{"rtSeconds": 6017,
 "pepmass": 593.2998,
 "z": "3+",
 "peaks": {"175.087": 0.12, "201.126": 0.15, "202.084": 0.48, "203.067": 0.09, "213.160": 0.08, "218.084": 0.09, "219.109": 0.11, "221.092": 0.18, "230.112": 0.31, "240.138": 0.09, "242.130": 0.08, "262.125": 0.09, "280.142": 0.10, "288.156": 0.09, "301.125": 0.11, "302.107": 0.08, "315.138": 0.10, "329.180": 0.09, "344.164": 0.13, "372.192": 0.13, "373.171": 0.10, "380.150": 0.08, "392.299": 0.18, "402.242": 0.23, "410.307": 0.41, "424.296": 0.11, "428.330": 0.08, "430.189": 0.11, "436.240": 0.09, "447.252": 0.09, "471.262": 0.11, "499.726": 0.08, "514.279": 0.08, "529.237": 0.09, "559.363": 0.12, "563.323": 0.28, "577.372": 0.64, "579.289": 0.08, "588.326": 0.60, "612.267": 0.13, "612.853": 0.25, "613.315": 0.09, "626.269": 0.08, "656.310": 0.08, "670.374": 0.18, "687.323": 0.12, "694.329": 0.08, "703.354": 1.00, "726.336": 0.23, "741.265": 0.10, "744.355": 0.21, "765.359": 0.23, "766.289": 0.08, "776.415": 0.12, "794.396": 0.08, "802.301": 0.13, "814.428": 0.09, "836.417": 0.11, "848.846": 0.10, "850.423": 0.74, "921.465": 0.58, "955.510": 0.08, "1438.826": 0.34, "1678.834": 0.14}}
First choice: SNIGVTDGIAFDWINR (almost certain, 99%)
Elemental formula: C79H120N22O25; Calculated mass: 1776.8795 Da; Error: -1.1 ppm; Intensity explained: 39%; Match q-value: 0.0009; Protein match: Low-density lipoprotein receptor-related protein 2 (Lrp2, A2ARV4); Position in protein: 2464-2479; Protein's organism: Mus musculus
Ions assigned: 402.242: y3 +INR, 588.326: y4 +W, 703.354: y5 +D, 850.423: y6 +F, 921.465: y7 +A, 202.084: b2 +SN, 372.192: b4 +IG, 471.262: b5 +V, 687.323: b7 +TD, 744.355: b8 +G, 726.336: b8-H2O, 373.171: GVTD internal

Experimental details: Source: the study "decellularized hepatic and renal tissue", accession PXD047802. The sample was taken from Mus musculus. The study characterizes the extracellular matrix proteome (matrisome) of mouse liver and kidney scaffolds produced by whole-organ perfusion decellularization. Decellularized liver and kidney scaffolds were analyzed by label-free shotgun proteomics to compare tissue-specific matrisome composition. The digest was prepared with trypsin. MS/MS acquired on impact II.